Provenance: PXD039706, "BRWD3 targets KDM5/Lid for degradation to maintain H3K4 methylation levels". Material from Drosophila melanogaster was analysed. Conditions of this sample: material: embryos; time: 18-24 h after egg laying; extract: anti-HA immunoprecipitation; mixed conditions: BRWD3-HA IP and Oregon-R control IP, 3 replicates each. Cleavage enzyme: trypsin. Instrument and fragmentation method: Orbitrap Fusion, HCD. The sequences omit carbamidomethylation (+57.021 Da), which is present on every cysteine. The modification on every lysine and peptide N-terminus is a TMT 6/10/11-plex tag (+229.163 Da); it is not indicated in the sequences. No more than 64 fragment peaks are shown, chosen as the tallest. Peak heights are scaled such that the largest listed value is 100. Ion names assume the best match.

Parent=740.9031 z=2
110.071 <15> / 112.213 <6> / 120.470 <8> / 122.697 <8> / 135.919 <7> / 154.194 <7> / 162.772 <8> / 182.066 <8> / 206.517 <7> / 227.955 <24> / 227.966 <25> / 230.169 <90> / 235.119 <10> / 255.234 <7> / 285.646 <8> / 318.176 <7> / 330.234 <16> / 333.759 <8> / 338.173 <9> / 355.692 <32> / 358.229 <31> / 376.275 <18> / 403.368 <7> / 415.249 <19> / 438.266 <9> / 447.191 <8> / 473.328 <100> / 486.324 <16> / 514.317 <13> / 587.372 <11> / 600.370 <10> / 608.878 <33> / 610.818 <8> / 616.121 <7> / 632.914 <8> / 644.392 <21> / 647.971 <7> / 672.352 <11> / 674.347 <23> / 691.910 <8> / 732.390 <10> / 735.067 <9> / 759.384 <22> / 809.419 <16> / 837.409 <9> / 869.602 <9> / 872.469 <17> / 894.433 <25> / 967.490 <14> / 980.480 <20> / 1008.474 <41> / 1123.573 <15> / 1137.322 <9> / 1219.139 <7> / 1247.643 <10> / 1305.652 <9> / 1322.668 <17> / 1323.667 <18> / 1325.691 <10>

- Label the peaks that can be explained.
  {"230.169": "cleaved tag", "330.234": "a1", "358.229": "b1", "376.275": "y1", "415.249": "b2", "473.328": "y2", "486.324": "a3", "514.317": "b3", "587.372": "y3", "644.392": "y4", "674.347": "b4", "732.390": "precursor-NH3 2+", "809.419": "a5", "837.409": "b5", "894.433": "b6", "967.490": "y6", "980.480": "a7", "1008.474": "b7", "1123.573": "y8"}

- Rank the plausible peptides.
  QGVCYGNPK
Confidence: high, 99%

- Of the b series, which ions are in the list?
  b1, b2, b3, b4, b5, b6 and b7.

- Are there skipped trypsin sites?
  It has none.

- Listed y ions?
  y1, y2, y3, y4, y6 and y8.